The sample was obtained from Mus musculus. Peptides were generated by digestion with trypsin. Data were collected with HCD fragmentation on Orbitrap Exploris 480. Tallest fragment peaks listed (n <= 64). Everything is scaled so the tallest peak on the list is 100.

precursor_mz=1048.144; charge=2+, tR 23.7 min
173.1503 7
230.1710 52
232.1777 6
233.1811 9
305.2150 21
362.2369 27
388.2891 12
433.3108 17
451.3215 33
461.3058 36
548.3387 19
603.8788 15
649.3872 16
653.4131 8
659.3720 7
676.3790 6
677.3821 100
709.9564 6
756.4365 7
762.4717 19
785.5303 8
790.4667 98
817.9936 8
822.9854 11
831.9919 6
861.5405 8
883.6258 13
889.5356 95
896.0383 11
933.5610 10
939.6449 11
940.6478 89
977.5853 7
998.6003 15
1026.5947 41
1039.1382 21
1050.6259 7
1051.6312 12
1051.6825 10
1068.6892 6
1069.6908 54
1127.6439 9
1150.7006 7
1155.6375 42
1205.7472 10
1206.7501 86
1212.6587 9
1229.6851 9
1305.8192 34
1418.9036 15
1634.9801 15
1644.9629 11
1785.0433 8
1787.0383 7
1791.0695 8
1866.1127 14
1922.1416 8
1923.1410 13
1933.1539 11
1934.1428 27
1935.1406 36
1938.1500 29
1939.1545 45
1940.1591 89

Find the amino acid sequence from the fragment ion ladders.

The precursor ion (m/z 1048.144, charge 2+) has a neutral mass of 2094.273 Da.

We read the y series from the C-terminus, starting from water plus a proton (19.018):
y1 451.3215: +432.3037 = K(+304.21)
y2 883.6258: +432.3043 = K(+304.21)
y3 940.6478: +57.0220 = G
y4 1069.6908: +129.0430 = E
y5 1206.7501: +137.0593 = H
y6 1305.8192: +99.0691 = V
y7 1418.9036: +113.0844 = L/I
y9 1634.9801: +216.0765 = a gap consistent with C + L/I, or D + T, or E + S
Step from the final y ion to the whole peptide (MH+): 460.30 = a gap consistent with R, or G + V, after taking off the terminal +304.21

The b series goes from the N-terminus, and its starting value is a proton (1.007):
b1 362.2369: +361.2296 = G with the terminal +304.21
b2 461.3058: +99.0689 = V
b3 548.3387: +87.0329 = S
b4 677.3821: +129.0434 = E
b5 790.4667: +113.0846 = L/I
b6 889.5356: +99.0689 = V
b7 1026.5947: +137.0591 = H
b8 1155.6375: +129.0428 = E
b9 1212.6587: +57.0212 = G
b10 1644.9629: +432.3042 = K(+304.21)
Last b -> MH+ - H2O (whole peptide): 432.31 = K(+304.21)

Result: (+304.21)-GVSEIVHEGK(+304.21)K(+304.21), 2094.262 Da (calculated). These steps cannot tell L from I.

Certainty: very high
Matched peaks: 305.2150 = tag ion, 362.2369 = b1, 433.3108 = a2, 451.3215 = y1, 461.3058 = b2, 548.3387 = b3, 603.8788 = y5^2, 649.3872 = a4, 653.4131 = y6^2, 659.3720 = b4-H2O, 677.3821 = b4, 709.9564 = y7^2, 756.4365 = int(HEGK(+304.21)), 762.4717 = a5, 790.4667 = b5, 817.9936 = y9^2, 822.9854 = b10^2, 861.5405 = a6, 883.6258 = y2, 889.5356 = b6, 940.6478 = y3, 998.6003 = a7, 1026.5947 = b7, 1039.1382 = parent-H2O^2, 1051.6825 = y4-H2O, 1069.6908 = y4, 1127.6439 = a8, 1155.6375 = b8, 1206.7501 = y5, 1212.6587 = b9, 1305.8192 = y6, 1418.9036 = y7, 1634.9801 = y9, 1644.9629 = b10